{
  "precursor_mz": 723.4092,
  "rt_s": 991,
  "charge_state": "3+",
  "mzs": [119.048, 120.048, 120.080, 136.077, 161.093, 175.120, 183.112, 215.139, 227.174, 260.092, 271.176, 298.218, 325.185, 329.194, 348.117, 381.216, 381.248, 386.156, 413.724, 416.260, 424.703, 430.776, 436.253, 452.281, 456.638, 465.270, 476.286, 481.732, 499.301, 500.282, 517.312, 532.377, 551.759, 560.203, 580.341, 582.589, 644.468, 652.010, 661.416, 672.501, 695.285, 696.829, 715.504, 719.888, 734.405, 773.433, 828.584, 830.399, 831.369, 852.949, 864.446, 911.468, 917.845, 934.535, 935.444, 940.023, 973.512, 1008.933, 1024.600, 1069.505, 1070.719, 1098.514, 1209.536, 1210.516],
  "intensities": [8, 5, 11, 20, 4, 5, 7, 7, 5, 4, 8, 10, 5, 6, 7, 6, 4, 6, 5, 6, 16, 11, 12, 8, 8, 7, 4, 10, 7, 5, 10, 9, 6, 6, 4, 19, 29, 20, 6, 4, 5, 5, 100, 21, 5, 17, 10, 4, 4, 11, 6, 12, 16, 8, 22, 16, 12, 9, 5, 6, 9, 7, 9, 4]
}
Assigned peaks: 136.077 (imm(Y)), 175.120 (y1), 227.174 (internal-LL), 271.176 (y2-NH3), 416.260 (y3), 424.703 (y7(2+)), 499.301 (y4-H2O), 500.282 (y4-NH3), 517.312 (y4), 644.468 (b3), 715.504 (b4), 828.584 (b5), 830.399 (y7-H2O), 831.369 (y7-NH3), 935.444 (y8), 1070.719 (b7), 1098.514 (y9), 1209.536 (y10-H2O), 1210.516 (y10-NH3)
Matches: {"(+304.21)-LLLALLEYSDSETQLR": "confident, 99%"}
PTMs: a TMTpro tag on the N-terminus | Formula: C91[13C]7H163N21[15N]2O31 | Calculated mass: 2167.2061 Da | Share of listed intensity explained: 42% | Backbone bonds with an ion: 9 of 15 | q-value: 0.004 | Protein: Phosphatidylinositol 3,4,5-trisphosphate-dependent Rac exchanger 2 protein (PREX2, Q70Z35) | Observed mass: 2167.206 Da | Order not fixed by the main ion series: L1-L3, L6-E7, D10-E12, Q14-L15

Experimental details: Taxon: Homo sapiens. Conditions of this sample: run type: fraction series; material: spinal cord tissue; extract: high-pH reversed-phase peptide fraction; fraction: 24. The protease here was trypsin. The peptide ions were fragmented by HCD; the mass spectrometer was Orbitrap Astral.